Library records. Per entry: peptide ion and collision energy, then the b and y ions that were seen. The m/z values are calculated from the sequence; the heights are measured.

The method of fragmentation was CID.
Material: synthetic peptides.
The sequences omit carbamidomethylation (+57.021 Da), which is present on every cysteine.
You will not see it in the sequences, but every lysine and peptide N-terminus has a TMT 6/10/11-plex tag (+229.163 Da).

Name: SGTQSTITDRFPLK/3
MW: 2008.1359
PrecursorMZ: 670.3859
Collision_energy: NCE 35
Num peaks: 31
293.710 4 y3²⁺
317.202 3 b1
367.244 1 y4²⁺
374.224 2 b2
376.276 16 y1
445.295 100 y5²⁺
475.271 4 b3
489.360 7 y2
502.808 2 y6²⁺
553.332 2 y7²⁺
586.413 52 y3
603.330 7 b4
609.874 3 y8²⁺
638.838 32 b10²⁺
660.398 8 y9²⁺
690.362 6 b5
703.914 5 y10²⁺
712.373 9 b11²⁺
733.481 31 y4
760.899 2 b12²⁺
767.943 2 y11²⁺
791.410 9 b6
817.441 11 b13²⁺
818.467 4 y12²⁺
846.978 9 y13²⁺
889.582 4 y5
904.494 16 b7
1005.541 3 b8
1105.657 2 y7
1120.568 32 b9
1406.820 1 y10

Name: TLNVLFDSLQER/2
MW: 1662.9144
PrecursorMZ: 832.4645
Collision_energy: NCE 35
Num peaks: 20
331.218 6 b1
432.220 1 y3
444.302 9 b2
545.304 2 y4
558.345 18 b3
632.336 100 y5
657.413 25 b4
747.363 8 y6
770.497 25 b5
894.432 14 y7
917.566 10 b6
1007.516 21 y8
1032.593 81 b7
1106.584 8 y9
1119.625 6 b8
1220.627 14 y10
1232.709 5 b9
1333.711 12 y11
1360.767 4 b10
1489.810 10 b11

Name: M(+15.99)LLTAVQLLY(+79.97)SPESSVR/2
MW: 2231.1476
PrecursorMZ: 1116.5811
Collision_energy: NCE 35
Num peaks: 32
361.219 6 y3
377.206 12 b1
448.251 30 y4
490.290 17 b2
502.708 1 y8²⁺
559.250 3 y9²⁺
577.294 2 y5
603.374 29 b3
674.347 60 y6
704.421 22 b4
729.355 16 y12²⁺
761.379 100 y7
775.459 33 b5
815.398 8 y14²⁺
871.940 1 y15²⁺
874.527 62 b6
928.482 9 y16²⁺
1002.586 59 b7
1004.408 90 y8
1117.493 6 y9
1228.754 42 b9
1230.577 68 y10
1358.635 4 y11
1457.704 48 y12
1471.783 43 b10
1528.741 35 y13
1558.815 16 b11
1629.788 52 y14
1742.872 18 y15
1784.911 8 b13
1855.957 13 y16
1958.975 2 b15

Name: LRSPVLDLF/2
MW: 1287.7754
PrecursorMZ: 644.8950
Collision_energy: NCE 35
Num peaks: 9
279.170 1 y2
391.758 2 b5²⁺
448.300 4 b6²⁺
505.813 100 b7²⁺
562.355 23 b8²⁺
782.509 3 b5
895.593 3 b6
1010.620 5 b7
1123.704 2 b8

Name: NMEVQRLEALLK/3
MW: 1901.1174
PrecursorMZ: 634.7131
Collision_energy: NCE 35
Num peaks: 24
344.213 14 b1
376.276 46 y1
475.254 16 b2
489.360 54 y2
494.266 49 b6²⁺
536.358 14 y7²⁺
550.808 11 b7²⁺
600.387 11 y8²⁺
602.444 38 y3
604.296 70 b3
615.329 100 b8²⁺
649.922 84 y9²⁺
650.848 32 b9²⁺
673.481 68 y4
703.365 35 b4
707.390 46 b10²⁺
714.443 19 y10²⁺
763.932 38 b11²⁺
779.963 41 y11²⁺
802.524 24 y5
831.423 19 b5
915.608 27 y6
1229.651 3 b8
1413.772 3 b10

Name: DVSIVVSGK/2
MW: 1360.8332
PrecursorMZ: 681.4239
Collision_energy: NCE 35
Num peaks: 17
345.197 59 b1
376.276 16 y1
416.279 13 y6²⁺
433.297 38 y2
444.266 39 b2
520.329 84 y3
531.298 51 b3
619.398 100 y4
644.382 85 b4
718.466 100 y5
743.450 95 b5
831.550 27 y6
842.518 61 b6
918.582 68 y7
929.551 23 b7
986.572 3 b8
1017.651 34 y8

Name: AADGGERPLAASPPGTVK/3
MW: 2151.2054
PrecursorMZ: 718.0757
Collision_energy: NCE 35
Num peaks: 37
301.207 8 b1
372.244 9 b2
376.276 23 y1
414.263 46 y6²⁺
443.733 18 b7²⁺
457.779 1 y7²⁺
475.344 8 y2
487.271 96 b3
544.293 2 b4
548.801 2 b9²⁺
576.392 9 y3
584.320 7 b10²⁺
585.358 2 y10²⁺
601.314 6 b5
619.838 13 b11²⁺
633.413 14 y4
663.354 1 b12²⁺
711.935 12 y12²⁺
730.466 40 y5
760.407 1 b14²⁺
788.918 6 b15²⁺
804.967 2 y14²⁺
827.519 47 y6
833.478 100 y15²⁺
839.442 18 b16²⁺
886.458 2 b7
890.991 14 y16²⁺
914.551 11 y7
926.510 24 y17²⁺
983.511 1 b8
985.588 6 y8
1056.625 3 y9
1167.632 1 b10
1169.709 1 y10
1238.669 4 b11
1266.762 12 y11
1325.701 14 b12

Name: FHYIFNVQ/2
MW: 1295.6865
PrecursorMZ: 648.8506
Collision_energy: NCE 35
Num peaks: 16
246.145 4 y2
360.188 2 y3
377.239 1 b1
395.726 3 b4²⁺
469.260 3 b5²⁺
507.256 7 y4
514.298 5 b2
526.282 100 b6²⁺
575.816 74 b7²⁺
620.340 2 y5
677.361 6 b3
783.404 1 y6
790.445 21 b4
937.513 9 b5
1051.556 9 b6
1150.625 7 b7

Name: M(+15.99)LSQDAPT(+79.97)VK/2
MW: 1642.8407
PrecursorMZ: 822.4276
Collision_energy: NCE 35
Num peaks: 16
376.276 71 y1
377.206 20 b1
475.344 100 y2
490.290 11 b2
577.322 8 b3
656.358 22 y3
705.380 14 b4
753.411 31 y4
824.448 7 y5
891.444 75 b6
939.475 9 y6
988.497 2 b7
1154.566 8 y8
1169.511 15 b8
1267.650 7 y9
1268.579 15 b9

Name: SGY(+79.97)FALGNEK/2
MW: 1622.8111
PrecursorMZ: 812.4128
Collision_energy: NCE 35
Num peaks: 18
317.202 5 b1
374.224 2 b2
376.276 21 y1
505.318 7 y2
617.253 7 b3
619.361 9 y3
676.383 42 y4
764.322 100 b4
789.467 27 y5
835.359 15 b5
860.504 14 y6
948.443 25 b6
1005.464 7 b7
1007.572 12 y7
1119.507 8 b8
1248.550 16 b9
1250.602 2 y8
1307.623 8 y9